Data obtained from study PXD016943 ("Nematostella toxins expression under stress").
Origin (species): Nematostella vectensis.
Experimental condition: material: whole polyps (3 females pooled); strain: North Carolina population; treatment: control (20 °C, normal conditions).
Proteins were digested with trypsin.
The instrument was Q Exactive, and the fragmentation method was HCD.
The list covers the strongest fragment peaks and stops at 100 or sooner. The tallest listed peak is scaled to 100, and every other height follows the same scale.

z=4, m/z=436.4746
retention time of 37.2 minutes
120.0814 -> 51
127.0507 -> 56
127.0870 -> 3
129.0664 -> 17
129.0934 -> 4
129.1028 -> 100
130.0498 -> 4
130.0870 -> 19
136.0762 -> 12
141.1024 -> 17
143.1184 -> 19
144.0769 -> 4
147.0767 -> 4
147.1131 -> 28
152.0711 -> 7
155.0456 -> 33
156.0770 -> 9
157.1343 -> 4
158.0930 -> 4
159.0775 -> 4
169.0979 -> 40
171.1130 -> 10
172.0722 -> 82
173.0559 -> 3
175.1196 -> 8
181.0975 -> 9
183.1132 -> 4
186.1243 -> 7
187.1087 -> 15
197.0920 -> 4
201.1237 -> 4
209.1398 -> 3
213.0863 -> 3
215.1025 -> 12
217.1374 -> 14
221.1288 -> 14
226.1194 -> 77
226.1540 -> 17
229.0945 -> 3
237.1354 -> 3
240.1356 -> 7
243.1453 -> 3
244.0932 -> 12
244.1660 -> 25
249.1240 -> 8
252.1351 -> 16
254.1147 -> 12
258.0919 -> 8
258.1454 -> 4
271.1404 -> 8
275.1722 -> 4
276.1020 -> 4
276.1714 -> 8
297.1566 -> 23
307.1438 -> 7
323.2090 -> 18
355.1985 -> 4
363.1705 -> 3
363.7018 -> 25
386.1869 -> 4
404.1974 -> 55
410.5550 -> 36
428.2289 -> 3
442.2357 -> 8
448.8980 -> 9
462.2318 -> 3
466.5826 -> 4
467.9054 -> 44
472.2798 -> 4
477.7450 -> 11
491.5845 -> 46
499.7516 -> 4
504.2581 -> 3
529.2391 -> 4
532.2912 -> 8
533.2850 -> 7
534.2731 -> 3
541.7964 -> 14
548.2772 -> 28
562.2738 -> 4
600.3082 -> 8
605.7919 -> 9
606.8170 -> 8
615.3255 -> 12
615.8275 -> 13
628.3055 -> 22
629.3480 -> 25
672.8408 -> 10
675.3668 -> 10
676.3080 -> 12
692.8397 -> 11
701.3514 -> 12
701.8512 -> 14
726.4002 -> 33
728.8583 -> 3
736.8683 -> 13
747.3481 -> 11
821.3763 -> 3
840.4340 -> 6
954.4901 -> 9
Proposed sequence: GNVAGDFKNNPPKPC[Carbamidomethyl]K
Reliability: 99%
Lower-ranked matches: -
Modifications: carbamidomethylation on C15; Molecular formula: C75H119N23O23S; Error: +7.0 ppm; Bond coverage: 14 of 15; Observed mass: 1741.869 Da; Residues whose order the peaks leave open: G1-N2
Peak assignments: imm F at 120.0814 | int. AG at 129.0664 | y1-H2O at 129.1028 | y1-NH3 at 130.0870 | int. VA-CO at 143.1184 | a2 at 144.0769 | y1 at 147.1131 | b2-NH3 at 155.0456 | int. VA at 171.1130 | b2 at 172.0722 | int. GD at 173.0559 | int. PK at 226.1540 | int. NN at 229.0945 | a3 at 243.1453 | int. AGD at 244.0932 | b3-NH3 at 254.1147 | int. PC[Carbamidomethyl] at 258.0919 | b3 at 271.1404 | int. FK at 276.1714 | y2 at 307.1438 | int. PPK at 323.2090 | y6++ at 363.7018 | b8-H2O++ at 386.1869 | y3 at 404.1974 | y10+++ at 410.5550 | y11+++ at 448.8980 | y12+++ at 467.9054 | y8++ at 477.7450 | y13+++ at 491.5845 | int. FKNN at 504.2581 | y4 at 532.2912 | y9-NH3++ at 533.2850 | y9++ at 541.7964 | y10-NH3++ at 606.8170 | y10++ at 615.3255 | y10++ 13C at 615.8275 | y5 at 629.3480 | y11++ at 672.8408 | y12-NH3++ at 692.8397 | y12++ at 701.3514 | y12++ 13C at 701.8512 | y6 at 726.4002 | y13++ at 736.8683 | y7 at 840.4340 | y8 at 954.4901